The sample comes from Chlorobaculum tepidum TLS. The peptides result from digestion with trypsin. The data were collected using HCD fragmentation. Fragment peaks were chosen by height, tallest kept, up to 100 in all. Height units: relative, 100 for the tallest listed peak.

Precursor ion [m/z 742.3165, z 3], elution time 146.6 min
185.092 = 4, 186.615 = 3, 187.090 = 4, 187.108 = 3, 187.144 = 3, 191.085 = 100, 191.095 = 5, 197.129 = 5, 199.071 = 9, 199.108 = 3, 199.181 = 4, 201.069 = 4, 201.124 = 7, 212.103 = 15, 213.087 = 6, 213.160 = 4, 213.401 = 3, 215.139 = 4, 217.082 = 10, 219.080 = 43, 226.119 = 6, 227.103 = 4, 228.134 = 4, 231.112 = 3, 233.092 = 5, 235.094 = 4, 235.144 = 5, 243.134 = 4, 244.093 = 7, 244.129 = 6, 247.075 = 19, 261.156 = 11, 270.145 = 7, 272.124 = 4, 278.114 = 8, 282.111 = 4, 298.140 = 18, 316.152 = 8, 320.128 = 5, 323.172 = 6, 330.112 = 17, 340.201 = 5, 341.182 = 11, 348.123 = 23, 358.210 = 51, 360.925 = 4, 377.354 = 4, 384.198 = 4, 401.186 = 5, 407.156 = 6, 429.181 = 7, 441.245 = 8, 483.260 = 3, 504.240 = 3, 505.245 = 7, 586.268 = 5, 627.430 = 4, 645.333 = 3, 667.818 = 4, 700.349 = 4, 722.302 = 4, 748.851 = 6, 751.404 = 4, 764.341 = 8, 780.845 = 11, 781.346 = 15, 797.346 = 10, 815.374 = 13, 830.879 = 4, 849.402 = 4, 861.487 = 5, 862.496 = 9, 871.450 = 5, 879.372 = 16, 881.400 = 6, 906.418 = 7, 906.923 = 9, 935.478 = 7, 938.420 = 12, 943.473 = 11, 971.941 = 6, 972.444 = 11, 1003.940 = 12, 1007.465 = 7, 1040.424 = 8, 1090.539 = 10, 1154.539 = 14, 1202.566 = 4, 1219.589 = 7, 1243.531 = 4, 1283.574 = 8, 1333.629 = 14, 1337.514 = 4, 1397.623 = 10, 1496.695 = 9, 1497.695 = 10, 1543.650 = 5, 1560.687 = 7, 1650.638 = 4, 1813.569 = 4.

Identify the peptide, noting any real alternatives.
  SMMDTVYNEFKDMQM[Oxidation]PNK: 0.90
  SMMDTVYNEFKDM[Oxidation]QMPNK: 0.05

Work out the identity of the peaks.
191.085 = a2; 358.210 = y3; 219.080 = b2; 348.123 = MDT internal; 298.140 = DTV-H2O internal; 330.112 = MDT-H2O internal; 879.372 = y7; 781.346 = y12++ 13C; 1333.629 = y11-CH4SO; 1154.539 = y9; 815.374 = y7-CH4SO; 1003.940 = y16++; 938.420 = y15++; 943.473 = y8-CH4SO; 972.444 = y16-CH4SO++ 13C; 261.156 = y2; 341.182 = y3-NH3; 780.845 = y12++; 1090.539 = y9-CH4SO; 1497.695 = y12-CH4SO 13C; 1397.623 = y11; 1496.695 = y12-CH4SO; 906.923 = y15-CH4SO++ 13C; 441.245 = y4-CH4SO; 764.341 = y6; 316.152 = DTV internal; 1283.574 = y10; 1219.589 = y10-CH4SO; 1560.687 = y12; 505.245 = y4; 906.418 = y15-CH4SO++; 1007.465 = y8; 407.156 = YNE internal; 748.851 = y12-CH4SO++; 971.941 = y16-CH4SO++; 244.129 = y2-NH3; 1543.650 = y12-NH3; 340.201 = y3-H2O; 700.349 = y6-CH4SO; 722.302 = b12-H2O++; 201.069 = b2-H2O; 504.240 = y8++